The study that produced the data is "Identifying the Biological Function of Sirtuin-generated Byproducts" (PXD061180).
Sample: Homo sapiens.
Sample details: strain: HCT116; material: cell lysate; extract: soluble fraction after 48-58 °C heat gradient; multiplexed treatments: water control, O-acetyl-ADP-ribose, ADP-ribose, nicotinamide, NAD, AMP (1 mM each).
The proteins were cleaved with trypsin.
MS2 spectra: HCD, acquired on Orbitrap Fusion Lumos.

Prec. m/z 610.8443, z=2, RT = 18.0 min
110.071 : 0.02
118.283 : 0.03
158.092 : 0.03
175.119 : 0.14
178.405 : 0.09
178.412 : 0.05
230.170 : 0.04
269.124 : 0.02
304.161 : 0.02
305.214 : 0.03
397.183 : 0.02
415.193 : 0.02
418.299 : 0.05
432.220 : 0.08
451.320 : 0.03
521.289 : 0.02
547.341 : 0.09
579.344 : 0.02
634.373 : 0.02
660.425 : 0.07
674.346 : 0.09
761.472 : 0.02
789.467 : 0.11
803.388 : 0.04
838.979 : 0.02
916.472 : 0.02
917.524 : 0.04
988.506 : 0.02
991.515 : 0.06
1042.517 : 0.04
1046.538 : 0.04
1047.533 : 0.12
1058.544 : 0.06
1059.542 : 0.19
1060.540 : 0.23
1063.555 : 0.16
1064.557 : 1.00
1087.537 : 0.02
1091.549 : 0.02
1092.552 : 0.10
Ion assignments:
175.119 → y1
304.161 → y2
432.220 → y3
674.346 → y5
803.388 → y6
418.299 → b1
547.341 → b2
660.425 → b3
789.467 → b4
917.524 → b5
158.092 → y1-17
415.193 → y3-17
761.472 → a4
305.214 → cleaved tag
Likeliest peptide: [TMTpro]-LELEQER
Confidence: firm
Chemical formula: C46[13C]7H90N12[15N]2O18 | Matched intensity: 25% | Neutral mass: 1219.674 Da | Cleavage: one end was not made by the enzyme | Order not fixed by the main ion series: none